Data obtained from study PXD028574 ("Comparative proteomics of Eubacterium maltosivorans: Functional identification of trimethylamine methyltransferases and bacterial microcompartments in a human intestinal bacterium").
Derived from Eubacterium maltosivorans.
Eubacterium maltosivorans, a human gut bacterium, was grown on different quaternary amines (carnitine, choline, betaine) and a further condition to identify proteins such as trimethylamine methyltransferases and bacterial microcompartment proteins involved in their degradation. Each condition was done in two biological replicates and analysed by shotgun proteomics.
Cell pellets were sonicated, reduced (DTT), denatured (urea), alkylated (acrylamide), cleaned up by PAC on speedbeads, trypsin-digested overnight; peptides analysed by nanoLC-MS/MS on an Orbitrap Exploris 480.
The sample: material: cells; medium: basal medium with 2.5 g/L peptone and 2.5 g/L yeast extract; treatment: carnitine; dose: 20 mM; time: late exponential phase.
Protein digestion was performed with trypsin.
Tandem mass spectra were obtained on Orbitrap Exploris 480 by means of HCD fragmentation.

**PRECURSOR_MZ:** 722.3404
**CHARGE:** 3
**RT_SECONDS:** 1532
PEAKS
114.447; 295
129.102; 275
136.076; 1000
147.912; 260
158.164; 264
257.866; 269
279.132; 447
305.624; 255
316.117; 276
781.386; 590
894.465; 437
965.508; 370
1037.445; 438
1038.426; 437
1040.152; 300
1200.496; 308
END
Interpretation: SYEKDDLDAYAITNYGAQK 0.60
Precursor neutral mass: 2163.999 Da
Labelled peaks:
| m/z | ion |
|---|---|
| 129.102 | y1-H2O |
| 136.076 | immonium Y |
| 781.386 | y7 |
| 894.465 | y8 |
| 965.508 | y9 |
| 1037.445 | b9 |